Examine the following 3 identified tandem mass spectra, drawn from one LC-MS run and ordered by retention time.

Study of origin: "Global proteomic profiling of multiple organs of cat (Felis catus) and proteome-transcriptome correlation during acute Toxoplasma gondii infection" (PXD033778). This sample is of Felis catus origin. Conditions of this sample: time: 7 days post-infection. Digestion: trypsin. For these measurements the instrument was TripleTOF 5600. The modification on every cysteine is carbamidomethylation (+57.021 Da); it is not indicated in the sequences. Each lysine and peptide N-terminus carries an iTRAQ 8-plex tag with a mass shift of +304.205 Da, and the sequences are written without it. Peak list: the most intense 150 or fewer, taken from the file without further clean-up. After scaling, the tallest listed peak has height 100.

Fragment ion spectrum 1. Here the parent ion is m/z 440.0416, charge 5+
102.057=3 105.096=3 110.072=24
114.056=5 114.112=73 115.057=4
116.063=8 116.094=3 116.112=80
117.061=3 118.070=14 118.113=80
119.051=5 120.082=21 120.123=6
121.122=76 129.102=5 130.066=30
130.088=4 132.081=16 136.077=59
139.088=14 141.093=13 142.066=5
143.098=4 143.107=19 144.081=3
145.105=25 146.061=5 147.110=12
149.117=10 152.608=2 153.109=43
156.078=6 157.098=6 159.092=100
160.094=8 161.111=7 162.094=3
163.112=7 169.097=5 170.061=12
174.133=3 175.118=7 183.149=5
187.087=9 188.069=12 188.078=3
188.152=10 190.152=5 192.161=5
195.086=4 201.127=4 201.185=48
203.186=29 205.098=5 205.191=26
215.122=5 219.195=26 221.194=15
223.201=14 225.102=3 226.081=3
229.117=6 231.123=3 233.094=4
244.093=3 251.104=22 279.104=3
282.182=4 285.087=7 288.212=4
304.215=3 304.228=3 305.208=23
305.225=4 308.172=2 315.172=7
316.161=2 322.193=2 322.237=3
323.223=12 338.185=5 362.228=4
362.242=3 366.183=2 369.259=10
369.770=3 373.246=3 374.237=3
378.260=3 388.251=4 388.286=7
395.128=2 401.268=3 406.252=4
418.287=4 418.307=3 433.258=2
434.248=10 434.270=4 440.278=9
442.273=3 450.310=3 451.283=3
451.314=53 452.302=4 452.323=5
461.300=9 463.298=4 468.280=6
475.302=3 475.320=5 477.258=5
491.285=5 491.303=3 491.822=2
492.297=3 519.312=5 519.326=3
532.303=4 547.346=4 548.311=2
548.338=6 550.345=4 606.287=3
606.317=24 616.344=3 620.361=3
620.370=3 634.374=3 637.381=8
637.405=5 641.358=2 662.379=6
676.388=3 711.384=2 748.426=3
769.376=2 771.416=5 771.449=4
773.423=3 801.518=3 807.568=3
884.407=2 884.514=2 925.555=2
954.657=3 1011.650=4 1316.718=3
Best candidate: WDYDKNEWK (very high)
Chemical formula: C81[13C]21H150N23[15N]3O27; Mass error: -2.9 ppm; Cleavages seen: 7 of 8; Precursor neutral mass: 2195.172 Da
Marked peaks:
  114.112 tag reporter
  116.112 tag reporter
  118.113 tag reporter
  120.123 tag reporter
  121.122 tag reporter
  136.077 immonium Y
  159.092 immonium W
  160.094 immonium W isotope
  451.314 y1
  463.298 a1
  491.285 b1
  606.317 b2
  620.370 y2-17
  637.405 y2
  662.379 internal DKN
  676.388 internal KNE
  748.426 y3-18
  769.376 b3
  884.407 b4
  1316.718 b5

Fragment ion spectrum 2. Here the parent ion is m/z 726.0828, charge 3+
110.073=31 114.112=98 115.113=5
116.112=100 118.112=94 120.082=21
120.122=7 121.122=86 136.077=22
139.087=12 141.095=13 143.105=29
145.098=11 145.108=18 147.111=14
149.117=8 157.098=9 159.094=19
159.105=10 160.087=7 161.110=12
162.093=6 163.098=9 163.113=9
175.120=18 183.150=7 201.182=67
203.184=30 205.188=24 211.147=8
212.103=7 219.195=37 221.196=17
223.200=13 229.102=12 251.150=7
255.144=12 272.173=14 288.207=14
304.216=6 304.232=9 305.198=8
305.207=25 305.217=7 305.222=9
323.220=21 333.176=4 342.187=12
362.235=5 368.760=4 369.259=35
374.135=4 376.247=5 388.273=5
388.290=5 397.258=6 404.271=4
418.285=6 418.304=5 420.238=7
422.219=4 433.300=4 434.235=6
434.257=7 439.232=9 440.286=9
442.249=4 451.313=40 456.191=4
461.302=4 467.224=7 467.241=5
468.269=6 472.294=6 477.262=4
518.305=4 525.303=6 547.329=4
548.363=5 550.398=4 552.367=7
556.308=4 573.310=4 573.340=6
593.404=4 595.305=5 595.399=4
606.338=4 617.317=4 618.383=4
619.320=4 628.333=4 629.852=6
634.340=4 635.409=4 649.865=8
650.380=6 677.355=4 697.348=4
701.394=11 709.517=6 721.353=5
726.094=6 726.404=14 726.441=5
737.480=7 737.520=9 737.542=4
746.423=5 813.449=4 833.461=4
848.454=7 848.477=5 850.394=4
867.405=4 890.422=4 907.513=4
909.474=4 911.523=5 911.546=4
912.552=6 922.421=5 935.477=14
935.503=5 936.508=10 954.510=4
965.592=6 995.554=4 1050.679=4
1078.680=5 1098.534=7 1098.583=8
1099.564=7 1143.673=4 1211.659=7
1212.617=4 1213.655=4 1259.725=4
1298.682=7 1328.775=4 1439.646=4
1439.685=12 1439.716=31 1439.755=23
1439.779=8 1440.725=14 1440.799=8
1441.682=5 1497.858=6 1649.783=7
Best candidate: KPMLYSFQTSLPR (very high)
Chemical formula: C86[13C]14H162N24[15N]2O25S; Mass error: -3.2 ppm; Cleavages seen: 10 of 12; Precursor neutral mass: 2175.227 Da
Marked peaks:
  114.112 tag reporter
  115.113 tag reporter
  116.112 tag reporter
  118.112 tag reporter
  120.122 tag reporter
  121.122 tag reporter
  136.077 immonium Y
  175.120 y1
  255.144 y2-17
  272.173 y2
  369.259 b1^2+
  472.294 y4
  556.308 y5-17
  573.340 y5
  606.338 y10^2+
  701.394 y6
  709.517 a1
  737.520 b1
  848.454 y7
  935.503 y8
  965.592 b3
  1078.680 b4
  1098.583 y9
  1211.659 y10
  1328.775 b6
  1439.716 y12
  1440.725 y12 isotope

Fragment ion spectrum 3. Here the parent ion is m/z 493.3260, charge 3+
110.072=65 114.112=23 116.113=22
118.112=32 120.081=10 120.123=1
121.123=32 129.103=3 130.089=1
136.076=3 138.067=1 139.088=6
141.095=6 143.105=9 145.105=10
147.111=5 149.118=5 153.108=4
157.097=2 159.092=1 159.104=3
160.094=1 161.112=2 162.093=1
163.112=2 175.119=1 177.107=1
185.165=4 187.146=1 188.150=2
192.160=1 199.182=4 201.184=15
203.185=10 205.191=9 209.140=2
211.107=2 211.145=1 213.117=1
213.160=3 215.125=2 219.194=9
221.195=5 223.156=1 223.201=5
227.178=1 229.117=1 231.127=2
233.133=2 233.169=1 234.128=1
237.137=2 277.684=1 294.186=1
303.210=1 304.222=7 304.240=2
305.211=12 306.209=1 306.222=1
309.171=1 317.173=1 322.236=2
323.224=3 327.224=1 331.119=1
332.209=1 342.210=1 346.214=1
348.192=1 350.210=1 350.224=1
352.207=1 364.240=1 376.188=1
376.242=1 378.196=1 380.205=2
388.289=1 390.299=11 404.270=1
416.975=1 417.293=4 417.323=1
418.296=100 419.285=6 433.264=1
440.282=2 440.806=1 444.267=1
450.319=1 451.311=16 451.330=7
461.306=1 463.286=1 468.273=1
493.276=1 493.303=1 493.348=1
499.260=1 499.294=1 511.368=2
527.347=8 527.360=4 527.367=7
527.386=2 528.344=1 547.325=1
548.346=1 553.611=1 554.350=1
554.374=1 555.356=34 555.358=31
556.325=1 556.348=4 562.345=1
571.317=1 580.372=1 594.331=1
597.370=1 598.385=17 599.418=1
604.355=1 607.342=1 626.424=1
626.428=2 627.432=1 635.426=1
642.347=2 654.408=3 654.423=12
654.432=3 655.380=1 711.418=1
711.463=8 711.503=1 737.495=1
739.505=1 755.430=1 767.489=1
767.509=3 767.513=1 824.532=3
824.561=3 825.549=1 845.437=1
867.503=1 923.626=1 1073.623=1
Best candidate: LHVLLFK (very high)
Chemical formula: C58[13C]14H120N16[15N]2O14; Mass error: -5.4 ppm; Cleavages seen: 6 of 6; Precursor neutral mass: 1476.956 Da
Marked peaks:
  110.072 immonium H
  114.112 tag reporter
  116.113 tag reporter
  118.112 tag reporter
  185.165 internal VL-28
  213.160 internal VL
  305.211 whole tag
  390.299 a1
  404.270 y4-17^2+
  418.296 b1
  440.806 b5^2+
  451.311 y1
  527.360 a2
  555.356 b2
  580.372 y2-18
  598.385 y2
  626.428 a3
  627.432 a3 isotope
  654.423 b3
  711.463 y3
  767.509 b4
  824.561 y4
  923.626 y5